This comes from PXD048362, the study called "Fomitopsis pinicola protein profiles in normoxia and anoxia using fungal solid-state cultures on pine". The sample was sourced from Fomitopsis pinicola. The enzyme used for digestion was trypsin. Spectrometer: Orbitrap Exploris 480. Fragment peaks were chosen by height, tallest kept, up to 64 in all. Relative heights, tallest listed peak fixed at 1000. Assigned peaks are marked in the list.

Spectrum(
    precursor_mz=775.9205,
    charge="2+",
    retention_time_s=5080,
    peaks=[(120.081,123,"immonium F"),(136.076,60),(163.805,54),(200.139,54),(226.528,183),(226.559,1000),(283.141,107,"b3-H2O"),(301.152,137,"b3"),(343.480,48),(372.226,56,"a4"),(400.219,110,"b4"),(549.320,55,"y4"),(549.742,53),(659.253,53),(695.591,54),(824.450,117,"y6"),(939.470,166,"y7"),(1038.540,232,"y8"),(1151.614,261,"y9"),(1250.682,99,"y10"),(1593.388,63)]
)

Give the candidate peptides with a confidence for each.
ATQVLVDQFNFLR
Match probability: 0.99
Other candidates: none close